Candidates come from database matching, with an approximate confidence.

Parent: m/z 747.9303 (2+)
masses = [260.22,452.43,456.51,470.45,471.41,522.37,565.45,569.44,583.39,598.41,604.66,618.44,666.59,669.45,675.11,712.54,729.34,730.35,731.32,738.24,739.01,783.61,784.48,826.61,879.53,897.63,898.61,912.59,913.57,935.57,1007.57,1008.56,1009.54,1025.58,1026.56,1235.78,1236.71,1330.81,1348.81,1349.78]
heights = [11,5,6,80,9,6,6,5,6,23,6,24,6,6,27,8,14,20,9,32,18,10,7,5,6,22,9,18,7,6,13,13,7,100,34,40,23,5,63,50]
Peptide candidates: {"IIAATIENAQPILQ": "near certain, 99%"}
Modifications: none
Calculated mass: 1493.8453 Da
Precursor error: +0.5 ppm
Specificity: one end was not made by the enzyme
Order not fixed by the main ion series: I1-T5, Q10-I12
Peak annotations:
y2+ 260.22
y4+ or b5+ 470.45
b6-H2O+ 565.45
b6+ 583.39
y5+ 598.41
y6+ 669.45
b7+ 712.54
y7+ 783.61
y7+ M+1 784.48
b8+ 826.61
b9-H2O+ 879.53
b9+ 897.63
b9+ M+1 898.61
y8+ 912.59
y8+ M+1 913.57
b10-H2O+ or y9-H2O+ 1007.57
b10-NH3+ or y9-NH3+ 1008.56
y9+ 1025.58
y9+ M+1 1026.56
b12+ 1235.78
b12+ M+1 1236.71
b13-H2O+ 1330.81
b13+ 1348.81
b13+ M+1 1349.78

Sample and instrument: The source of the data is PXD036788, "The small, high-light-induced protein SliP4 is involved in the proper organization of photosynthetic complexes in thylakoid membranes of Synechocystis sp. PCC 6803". Organism: Synechocystis sp. PCC 6803. The study characterises SliP4, a 37-amino-acid high-light-induced protein of Synechocystis sp. PCC 6803, and its association with photosystem I, photosystem II and NDH1 complexes. FLAG-tagged SliP4 and associated proteins were purified from wild-type, PSI-less and PSII-less backgrounds, separated by native and SDS gels, and gel bands or spots were identified by mass spectrometry. Proteolysis was carried out with trypsin. Mass spectrometer used: LTQ Orbitrap Velos. Fragment masses are of low resolution, good to about 0.5 m/z.